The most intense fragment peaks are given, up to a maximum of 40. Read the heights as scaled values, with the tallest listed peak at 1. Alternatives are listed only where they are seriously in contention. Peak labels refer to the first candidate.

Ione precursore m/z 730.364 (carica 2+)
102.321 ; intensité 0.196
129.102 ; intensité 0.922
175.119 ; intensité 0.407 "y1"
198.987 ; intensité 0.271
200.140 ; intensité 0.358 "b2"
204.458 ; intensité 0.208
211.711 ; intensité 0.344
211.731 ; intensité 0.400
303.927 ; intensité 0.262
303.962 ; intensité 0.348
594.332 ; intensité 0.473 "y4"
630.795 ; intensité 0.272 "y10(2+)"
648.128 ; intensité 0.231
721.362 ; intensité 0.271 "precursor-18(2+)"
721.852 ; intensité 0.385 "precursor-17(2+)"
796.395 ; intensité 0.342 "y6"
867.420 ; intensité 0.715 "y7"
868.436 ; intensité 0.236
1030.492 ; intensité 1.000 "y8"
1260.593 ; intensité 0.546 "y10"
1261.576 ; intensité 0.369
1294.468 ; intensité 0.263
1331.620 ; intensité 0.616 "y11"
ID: KATEYASDQKYR - 99%
Modified residues: none
Theoretical neutral mass: 1458.7103 Da
Intensity explained: 57%
Bonds covered: 7 of 11
Organism: Mus musculus
Residues the ladder does not order: T3-E4, S7-D8, Q9-Y11

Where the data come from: Biological source: Mus musculus. The peptides result from digestion with trypsin. Acquired on Q Exactive HF with HCD.